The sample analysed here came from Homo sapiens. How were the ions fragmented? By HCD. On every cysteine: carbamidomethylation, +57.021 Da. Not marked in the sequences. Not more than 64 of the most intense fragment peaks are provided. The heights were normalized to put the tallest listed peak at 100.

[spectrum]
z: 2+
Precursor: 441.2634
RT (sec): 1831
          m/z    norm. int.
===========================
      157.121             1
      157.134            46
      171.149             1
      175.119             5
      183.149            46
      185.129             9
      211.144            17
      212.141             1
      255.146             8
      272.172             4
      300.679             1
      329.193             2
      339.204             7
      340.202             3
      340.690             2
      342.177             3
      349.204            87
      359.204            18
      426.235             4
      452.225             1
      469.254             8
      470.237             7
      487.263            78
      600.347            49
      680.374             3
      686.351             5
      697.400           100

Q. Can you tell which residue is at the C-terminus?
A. Residue: arginine (R).

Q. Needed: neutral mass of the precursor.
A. It is 880.512 Da, since (m/z − 1.00728) × 2 gives that value.

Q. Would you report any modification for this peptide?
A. No, none.

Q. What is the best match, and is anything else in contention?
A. AIPLQSPR (very high)

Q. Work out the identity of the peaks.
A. 157.134 -> a2, 175.119 -> y1, 183.149 -> int(IP-CO), 185.129 -> b2, 211.144 -> int(IP), 255.146 -> y2-NH3, 272.172 -> y2, 300.679 -> y5²⁺, 339.204 -> int(PLQ), 340.202 -> y6-H2O²⁺, 340.690 -> y6-NH3²⁺, 342.177 -> y3-NH3, 349.204 -> y6²⁺, 359.204 -> y3, 426.235 -> int(PLQS), 469.254 -> y4-H2O, 470.237 -> y4-NH3, 487.263 -> y4, 600.347 -> y5, 680.374 -> y6-NH3, 697.400 -> y6

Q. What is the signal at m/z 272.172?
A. m/z 272.172: y2, the last 2 residues (PR), charge 1+.

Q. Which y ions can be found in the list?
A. y1, y2, y3, y4, y5 and y6.

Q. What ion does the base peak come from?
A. The ion at m/z 697.400 is y6, corresponding to the last 6 residues (PLQSPR), charge 1+.